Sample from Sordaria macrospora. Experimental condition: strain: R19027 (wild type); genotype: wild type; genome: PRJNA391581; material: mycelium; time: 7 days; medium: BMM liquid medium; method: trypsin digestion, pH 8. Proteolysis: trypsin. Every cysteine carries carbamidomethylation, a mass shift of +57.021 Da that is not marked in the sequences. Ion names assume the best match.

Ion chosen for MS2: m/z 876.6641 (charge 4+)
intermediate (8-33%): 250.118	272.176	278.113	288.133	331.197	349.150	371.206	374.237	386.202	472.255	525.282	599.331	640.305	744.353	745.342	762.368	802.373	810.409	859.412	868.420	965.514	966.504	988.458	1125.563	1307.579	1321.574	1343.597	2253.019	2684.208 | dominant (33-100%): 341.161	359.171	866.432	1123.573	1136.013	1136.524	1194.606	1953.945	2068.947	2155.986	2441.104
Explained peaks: 374.237 = y(4), 866.432 = y(9), 965.514 = y(10) +V, 1123.573 = y(12) +GT, 1194.606 = y(13) +A, 1136.013 = y(24)++, 2441.104 = y(26) +GL, 2684.208 = y(29) +AGD, 359.171 = b(3) +ATW, 472.255 = b(4) +L, 2253.019 = y(24)-H2O, 341.161 = b(3)-H2O, 525.282 = b(5)-H2O, 640.305 = b(6)-NH3, 802.373 = b(7)-H2O, 250.118 = int. NY-CO, 278.113 = int. NY, 288.133 = int. TW, 349.150 = int. ANY, 371.206 = int. WLA, 1136.524 = y(24)++ M+1
Potential peptides:
1) ATWLANYAGDGLNSDGN[+0.9840]GHGTHVAGTVGGNTYGVAK - 50%
2) ATWLANYAGDGLN[+0.9840]SDGNGHGTHVAGTVGGNTYGVAK - 25%
3) ATWLANYAGDGLNSDGNGHGTHVAGTVGGNTYGVAK via the M+1 peak - 10%
4) something unlisted - 15%
Species: Sordaria macrospora